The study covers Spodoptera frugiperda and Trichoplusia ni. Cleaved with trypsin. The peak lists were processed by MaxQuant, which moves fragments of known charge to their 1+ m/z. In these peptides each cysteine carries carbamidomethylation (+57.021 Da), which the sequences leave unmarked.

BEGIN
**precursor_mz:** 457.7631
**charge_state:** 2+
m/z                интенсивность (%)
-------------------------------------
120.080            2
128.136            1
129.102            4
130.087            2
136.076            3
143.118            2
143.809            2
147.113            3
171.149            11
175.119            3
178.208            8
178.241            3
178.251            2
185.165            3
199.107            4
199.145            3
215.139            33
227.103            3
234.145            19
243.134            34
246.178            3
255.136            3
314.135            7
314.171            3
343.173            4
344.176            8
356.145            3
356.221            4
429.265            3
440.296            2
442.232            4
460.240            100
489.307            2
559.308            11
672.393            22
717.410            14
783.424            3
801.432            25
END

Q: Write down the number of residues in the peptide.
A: 8 residues.

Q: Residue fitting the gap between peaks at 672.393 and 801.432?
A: The observed gap, 129.039, agrees with the residue mass of glutamate (E), 129.043.

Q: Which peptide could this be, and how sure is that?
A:
1. IELVPESK | firm, 99%

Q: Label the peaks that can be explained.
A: y1-H2O (129.10) | y1-NH3 (130.09) | y1 (147.11) | int PE-CO (199.11) | a2 (215.14) | int PE (227.10) | y2 (234.15) | b2 (243.13) | int PES (314.14) | b3 (356.22) | y4-H2O (442.23) | y4 (460.24) | y5 (559.31) | y6 (672.39) | y7-H2O (783.42) | y7 (801.43)

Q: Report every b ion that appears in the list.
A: b2 and b3.